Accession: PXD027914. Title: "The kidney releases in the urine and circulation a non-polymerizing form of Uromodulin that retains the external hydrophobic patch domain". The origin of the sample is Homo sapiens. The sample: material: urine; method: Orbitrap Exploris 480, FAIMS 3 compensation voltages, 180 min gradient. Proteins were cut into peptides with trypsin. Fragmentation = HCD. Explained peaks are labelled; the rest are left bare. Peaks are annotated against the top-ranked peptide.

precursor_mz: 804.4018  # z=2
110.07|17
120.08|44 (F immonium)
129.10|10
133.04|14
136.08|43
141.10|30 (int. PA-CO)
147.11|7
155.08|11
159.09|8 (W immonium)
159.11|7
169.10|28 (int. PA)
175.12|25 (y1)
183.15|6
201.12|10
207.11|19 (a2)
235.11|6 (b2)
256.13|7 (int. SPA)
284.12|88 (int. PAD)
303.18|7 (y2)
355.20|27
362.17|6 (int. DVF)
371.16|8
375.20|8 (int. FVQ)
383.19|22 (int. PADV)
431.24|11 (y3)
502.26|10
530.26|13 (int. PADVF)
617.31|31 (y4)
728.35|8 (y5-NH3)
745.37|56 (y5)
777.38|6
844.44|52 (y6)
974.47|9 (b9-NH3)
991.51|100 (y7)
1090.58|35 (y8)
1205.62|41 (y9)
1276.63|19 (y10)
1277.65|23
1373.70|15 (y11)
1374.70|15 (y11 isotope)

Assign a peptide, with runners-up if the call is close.
* FSPADVFVQWQQR: very strong

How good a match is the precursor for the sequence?
Theory gives m/z 804.4019; the error is then -0.1 ppm.

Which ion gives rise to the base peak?
What appears at m/z 991.51 is y7, namely the last 7 residues (FVQWQQR), charge 1+.

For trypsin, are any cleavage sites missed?
Missed sites: 0.